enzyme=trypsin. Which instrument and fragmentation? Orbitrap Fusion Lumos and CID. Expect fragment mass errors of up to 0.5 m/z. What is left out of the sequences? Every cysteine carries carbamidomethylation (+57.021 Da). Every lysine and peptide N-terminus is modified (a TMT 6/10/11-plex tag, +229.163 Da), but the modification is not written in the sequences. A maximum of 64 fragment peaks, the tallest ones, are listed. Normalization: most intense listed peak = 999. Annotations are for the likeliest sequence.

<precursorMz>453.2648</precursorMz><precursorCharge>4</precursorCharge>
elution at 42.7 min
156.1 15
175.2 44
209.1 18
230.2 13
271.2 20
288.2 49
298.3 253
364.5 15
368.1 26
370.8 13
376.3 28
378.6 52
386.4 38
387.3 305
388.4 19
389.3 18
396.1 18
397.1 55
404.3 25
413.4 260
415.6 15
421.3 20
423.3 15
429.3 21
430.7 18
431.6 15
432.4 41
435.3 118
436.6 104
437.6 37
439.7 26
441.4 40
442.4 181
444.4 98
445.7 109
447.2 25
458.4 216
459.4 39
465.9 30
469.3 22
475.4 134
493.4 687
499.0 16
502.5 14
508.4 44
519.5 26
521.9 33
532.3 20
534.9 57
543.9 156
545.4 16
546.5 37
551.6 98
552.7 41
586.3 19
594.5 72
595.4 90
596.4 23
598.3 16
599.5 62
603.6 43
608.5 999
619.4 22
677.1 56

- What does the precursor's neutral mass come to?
  Evaluating 4 × (m/z − 1.00728) gives 1809.030 Da.

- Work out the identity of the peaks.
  {"175.2": "y1", "288.2": "y2", "387.3": "y3", "458.4": "y4", "595.4": "y5", "298.3": "y5(2+)", "413.4": "y7(2+)", "519.5": "y9(2+)", "493.4": "b4(2+)", "543.9": "b5(2+)", "608.5": "b6(2+)", "677.1": "b7(2+)", "475.4": "b8(3+)", "271.2": "y2-NH3", "459.4": "y4+i", "596.4": "y5+i"}

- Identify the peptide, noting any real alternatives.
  {"WKPDTEHAVIR": "99%"}

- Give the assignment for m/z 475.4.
  The peak at m/z 475.4 comes from b8(3+), that is, the first 8 residues (WKPDTEHA), charge 3+.